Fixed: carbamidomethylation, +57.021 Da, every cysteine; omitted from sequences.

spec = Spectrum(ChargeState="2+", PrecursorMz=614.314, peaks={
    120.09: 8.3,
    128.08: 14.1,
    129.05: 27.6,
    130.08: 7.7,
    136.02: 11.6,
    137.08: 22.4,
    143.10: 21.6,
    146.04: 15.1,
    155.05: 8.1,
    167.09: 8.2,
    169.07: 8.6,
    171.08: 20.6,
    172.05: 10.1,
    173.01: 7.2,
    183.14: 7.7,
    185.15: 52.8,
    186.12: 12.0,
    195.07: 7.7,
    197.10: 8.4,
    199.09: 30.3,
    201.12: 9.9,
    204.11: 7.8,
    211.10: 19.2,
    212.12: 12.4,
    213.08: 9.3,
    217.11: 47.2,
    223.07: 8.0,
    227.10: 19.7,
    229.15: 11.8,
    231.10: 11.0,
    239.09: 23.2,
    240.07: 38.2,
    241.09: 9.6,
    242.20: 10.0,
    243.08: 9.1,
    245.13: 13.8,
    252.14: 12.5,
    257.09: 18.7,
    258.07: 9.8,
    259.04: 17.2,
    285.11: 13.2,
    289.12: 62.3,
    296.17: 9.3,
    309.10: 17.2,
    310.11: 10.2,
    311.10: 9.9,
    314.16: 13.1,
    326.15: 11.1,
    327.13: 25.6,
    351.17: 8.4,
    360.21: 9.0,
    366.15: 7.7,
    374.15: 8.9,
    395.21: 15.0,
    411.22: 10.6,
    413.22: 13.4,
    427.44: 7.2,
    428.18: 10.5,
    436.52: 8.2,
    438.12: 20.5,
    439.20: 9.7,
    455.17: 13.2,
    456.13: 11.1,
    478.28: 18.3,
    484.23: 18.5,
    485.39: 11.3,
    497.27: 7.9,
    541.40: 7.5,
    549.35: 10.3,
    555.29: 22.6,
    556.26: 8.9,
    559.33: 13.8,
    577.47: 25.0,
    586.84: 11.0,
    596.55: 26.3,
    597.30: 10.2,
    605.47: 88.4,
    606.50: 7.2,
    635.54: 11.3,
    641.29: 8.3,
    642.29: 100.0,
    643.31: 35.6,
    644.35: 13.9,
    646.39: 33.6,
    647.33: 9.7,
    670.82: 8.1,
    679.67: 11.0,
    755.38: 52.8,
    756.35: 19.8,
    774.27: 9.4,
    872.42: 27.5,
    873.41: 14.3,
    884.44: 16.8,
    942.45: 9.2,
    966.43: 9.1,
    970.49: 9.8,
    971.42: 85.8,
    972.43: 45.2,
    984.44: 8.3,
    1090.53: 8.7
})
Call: QQSEISAAVER[Label:13C(6)15N(4)]
Match confidence: confident
PTMs: a heavy SILAC label on R11; Chemical formula: C43[13C]6H84N12[15N]4O20; Intensity explained: 42%; Bonds covered: 9 of 10; Source protein: Protein PRRC2C (PRRC2C, Q9Y520); Residues: 451-461; Taxon: Homo sapiens
Ions assigned:
642.29 → y_6
605.47 → p-H2O²⁺
971.42 → y_9
755.38 → y_7
185.15 → y_1
972.43 → y_9 iso1
240.07 → b_2-NH3
643.31 → y_6 iso1
327.13 → b_3-NH3
239.09 → b_2-H2O
555.29 → y_5
756.35 → y_7 iso1
257.09 → b_2
484.23 → y_4
884.44 → y_8
395.21 → y_3-H2O
413.22 → y_3
455.17 → b_4-H2O
314.16 → y_2
229.15 → a_2
326.15 → b_3-H2O
556.26 → y_5 iso1
167.09 → y_1-H2O
541.40 → y_10-H2O²⁺

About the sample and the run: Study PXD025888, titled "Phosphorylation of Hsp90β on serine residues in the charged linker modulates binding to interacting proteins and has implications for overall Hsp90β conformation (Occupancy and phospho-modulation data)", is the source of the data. Sample organism: Homo sapiens. Human Hsp90β phosphorylation at two linker serines was measured in cultured cell lines by targeted mass spectrometry, and compared across stresses, drugs and cellular compartments. Wild type and a non-phosphorylatable double alanine mutant were also compared for interacting proteins. Acquired on Orbitrap Fusion. Fragment masses are of low resolution, good to about 0.5 m/z.